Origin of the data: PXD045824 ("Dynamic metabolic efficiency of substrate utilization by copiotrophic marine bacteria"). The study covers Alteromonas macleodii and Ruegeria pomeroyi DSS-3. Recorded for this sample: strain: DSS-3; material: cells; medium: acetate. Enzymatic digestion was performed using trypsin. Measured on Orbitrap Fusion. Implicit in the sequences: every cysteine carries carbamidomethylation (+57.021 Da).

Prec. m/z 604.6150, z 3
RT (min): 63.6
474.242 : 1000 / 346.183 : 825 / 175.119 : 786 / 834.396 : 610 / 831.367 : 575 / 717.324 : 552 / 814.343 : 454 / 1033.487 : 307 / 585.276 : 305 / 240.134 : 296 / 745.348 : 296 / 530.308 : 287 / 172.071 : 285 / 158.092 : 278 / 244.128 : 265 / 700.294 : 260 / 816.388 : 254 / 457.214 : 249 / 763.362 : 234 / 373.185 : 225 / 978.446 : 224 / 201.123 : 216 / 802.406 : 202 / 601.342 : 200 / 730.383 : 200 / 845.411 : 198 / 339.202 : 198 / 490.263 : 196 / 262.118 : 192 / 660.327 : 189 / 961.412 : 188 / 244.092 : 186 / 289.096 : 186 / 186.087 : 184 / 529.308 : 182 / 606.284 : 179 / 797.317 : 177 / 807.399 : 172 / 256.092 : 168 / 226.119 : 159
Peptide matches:
* KDFVDGTAFNNEQGNR | 0.99
Elemental formula: C76H114N24O28; Precursor error: -0.1 ppm; Intensity explained: 72%; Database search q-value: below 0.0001; Taxon: Ruegeria pomeroyi; Measured neutral mass: 1810.823 Da
Peak identities: 175.119 (y(1) +R); 346.183 (y(3) +GN); 474.242 (y(4) +Q); 717.324 (y(6) +NE); 831.367 (y(7) +N); 978.446 (y(8) +F); 244.128 (b(2) +KD); 490.263 (b(4) +FV); 763.362 (b(7) +DGT); 834.396 (b(8) +A); 158.092 (y(1)-NH3); 457.214 (y(4)-NH3); 585.276 (y(5)-H2O); 700.294 (y(6)-NH3); 814.343 (y(7)-NH3); 961.412 (y(8)-NH3); 226.119 (b(2)-H2O); 373.185 (b(3)-H2O); 745.348 (b(7)-H2O); 816.388 (b(8)-H2O); 172.071 (int(GN)); 186.087 (int(QG)); 244.092 (int(NE)); 262.118 (int(FN))